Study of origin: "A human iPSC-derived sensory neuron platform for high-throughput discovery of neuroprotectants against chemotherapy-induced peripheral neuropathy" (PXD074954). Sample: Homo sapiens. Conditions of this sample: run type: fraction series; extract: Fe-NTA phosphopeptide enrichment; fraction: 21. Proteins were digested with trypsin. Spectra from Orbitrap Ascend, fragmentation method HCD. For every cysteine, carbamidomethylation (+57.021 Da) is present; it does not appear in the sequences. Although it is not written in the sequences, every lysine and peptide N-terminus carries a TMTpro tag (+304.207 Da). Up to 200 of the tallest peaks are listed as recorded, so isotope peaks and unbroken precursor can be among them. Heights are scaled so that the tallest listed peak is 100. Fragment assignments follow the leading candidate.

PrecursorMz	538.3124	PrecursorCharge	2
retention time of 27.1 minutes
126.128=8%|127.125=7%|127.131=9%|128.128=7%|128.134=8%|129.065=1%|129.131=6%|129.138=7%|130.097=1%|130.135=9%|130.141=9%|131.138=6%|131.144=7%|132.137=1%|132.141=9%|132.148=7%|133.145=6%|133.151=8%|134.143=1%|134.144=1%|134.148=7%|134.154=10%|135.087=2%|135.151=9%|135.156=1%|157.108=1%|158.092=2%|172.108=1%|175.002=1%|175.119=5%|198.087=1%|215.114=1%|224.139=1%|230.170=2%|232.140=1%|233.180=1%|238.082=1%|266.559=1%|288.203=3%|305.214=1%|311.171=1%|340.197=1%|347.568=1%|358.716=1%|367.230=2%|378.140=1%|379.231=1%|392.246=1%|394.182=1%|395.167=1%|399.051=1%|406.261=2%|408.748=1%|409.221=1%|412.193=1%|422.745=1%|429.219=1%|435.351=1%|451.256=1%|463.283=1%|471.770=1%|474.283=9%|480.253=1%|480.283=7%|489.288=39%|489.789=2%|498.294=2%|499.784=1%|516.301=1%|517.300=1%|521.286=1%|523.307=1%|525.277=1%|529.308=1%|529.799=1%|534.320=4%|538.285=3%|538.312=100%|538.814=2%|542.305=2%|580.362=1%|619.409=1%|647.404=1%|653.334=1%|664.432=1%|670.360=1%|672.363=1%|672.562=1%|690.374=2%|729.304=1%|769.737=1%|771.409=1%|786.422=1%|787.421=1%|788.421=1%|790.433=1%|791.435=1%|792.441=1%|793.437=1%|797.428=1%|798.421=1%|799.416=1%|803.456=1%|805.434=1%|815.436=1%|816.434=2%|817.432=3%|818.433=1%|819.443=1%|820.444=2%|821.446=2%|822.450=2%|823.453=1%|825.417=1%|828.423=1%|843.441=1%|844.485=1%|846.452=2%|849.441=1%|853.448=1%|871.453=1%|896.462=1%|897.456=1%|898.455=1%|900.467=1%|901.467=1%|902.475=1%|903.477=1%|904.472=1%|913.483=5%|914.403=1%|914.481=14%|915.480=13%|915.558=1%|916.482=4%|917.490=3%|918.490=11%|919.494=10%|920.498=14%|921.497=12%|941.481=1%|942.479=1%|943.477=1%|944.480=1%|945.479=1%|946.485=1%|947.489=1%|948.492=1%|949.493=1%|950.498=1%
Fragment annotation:
175.119,y1 +R
232.140,y2 +G
429.219,y4 +S(-18.01)Q
215.114,y4^2+
542.305,y5 +L
670.360,y6 +Q
406.261,b1 +T
534.320,b2 +Q
647.404,b3 +L
844.485,b5 +S(-18.01)Q
157.108,y1-H2O
158.092,y1-NH3
412.193,y4-NH3
525.277,y5-NH3
653.334,y6-NH3
619.409,a3
529.308,prec-H2O^2+
529.799,prec-NH3^2+
538.312,prec^2+
305.214,tag ion
126.128,reporter
127.125,reporter
127.131,reporter
128.128,reporter
128.134,reporter
129.131,reporter
129.138,reporter
130.135,reporter
130.141,reporter
131.138,reporter
131.144,reporter
132.137,reporter
132.141,reporter
132.148,reporter
133.145,reporter
133.151,reporter
134.143,reporter
134.144,reporter
134.148,reporter
134.154,reporter
135.151,reporter
135.156,reporter
538.814,prec^2+ 13C
Candidate: TQLS(-18.01)QGR (confidence 0.40)